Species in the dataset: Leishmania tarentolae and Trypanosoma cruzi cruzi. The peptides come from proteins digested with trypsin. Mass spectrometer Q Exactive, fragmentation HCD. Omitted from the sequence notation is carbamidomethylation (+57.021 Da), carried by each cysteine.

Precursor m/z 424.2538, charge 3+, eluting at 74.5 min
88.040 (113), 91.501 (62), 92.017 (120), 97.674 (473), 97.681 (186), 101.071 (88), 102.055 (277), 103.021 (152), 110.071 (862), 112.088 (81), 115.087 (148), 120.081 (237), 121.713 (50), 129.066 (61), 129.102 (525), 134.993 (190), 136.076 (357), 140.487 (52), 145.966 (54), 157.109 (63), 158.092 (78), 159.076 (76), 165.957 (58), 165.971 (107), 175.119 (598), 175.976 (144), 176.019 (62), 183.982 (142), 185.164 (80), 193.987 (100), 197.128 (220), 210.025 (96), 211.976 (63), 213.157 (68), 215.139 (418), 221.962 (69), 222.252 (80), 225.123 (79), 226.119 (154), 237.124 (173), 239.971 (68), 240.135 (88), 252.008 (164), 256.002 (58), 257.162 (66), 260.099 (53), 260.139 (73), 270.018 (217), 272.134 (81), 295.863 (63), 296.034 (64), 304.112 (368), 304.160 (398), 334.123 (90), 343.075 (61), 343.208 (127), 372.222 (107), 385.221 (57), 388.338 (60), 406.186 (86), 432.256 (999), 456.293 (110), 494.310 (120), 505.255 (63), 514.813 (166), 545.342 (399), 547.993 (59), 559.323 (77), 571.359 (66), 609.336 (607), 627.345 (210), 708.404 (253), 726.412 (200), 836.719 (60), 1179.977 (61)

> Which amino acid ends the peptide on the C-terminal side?
R = arginine.

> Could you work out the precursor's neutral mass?
In daltons, 1269.740, from (m/z − 1.00728) × 3.

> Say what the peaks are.
175.119 y1, 304.160 y2, 432.256 y3, 545.342 y4, 514.813 y8++, 571.359 y9++, 627.345 b5, 726.412 b6, 157.109 y1-H2O, 158.092 y1-NH3, 225.123 b2-H2O, 494.310 b4-H2O, 609.336 b5-H2O, 708.404 b6-H2O, 102.055 a1, 215.139 a2, 385.221 int(LRD), 88.040 Imm-D, 112.088 Imm-R-NH3

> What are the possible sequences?
  ELLRDVIKER [99%]